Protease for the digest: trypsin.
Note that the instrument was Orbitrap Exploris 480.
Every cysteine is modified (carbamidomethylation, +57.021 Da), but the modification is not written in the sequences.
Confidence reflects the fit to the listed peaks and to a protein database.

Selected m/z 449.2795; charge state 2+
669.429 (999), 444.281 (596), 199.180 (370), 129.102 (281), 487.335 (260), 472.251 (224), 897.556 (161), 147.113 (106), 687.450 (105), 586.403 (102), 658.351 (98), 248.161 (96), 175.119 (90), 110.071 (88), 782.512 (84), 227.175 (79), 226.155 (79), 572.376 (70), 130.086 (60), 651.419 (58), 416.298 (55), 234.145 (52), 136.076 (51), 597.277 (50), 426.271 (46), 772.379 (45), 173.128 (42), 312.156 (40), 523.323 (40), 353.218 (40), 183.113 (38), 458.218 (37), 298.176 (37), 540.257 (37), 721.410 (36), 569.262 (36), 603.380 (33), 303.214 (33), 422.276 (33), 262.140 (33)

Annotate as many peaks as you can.
y1 at 175.119 | y2 at 303.214 | y3 at 416.298 | y4 at 487.335 | y5 at 586.403 | y6 at 687.450 | b3 at 312.156 | b7-18^2 at 353.218 | a2 at 183.113 | p at 897.556

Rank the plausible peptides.
(pyro)-QVTVAIKR (0.99)
Further peaks fit a co-eluting peptide: RPGM(ox)INSVPAER [z=3] - b4 at 458.218 | y4 at 472.251 | y6 at 658.351 | b7 at 772.379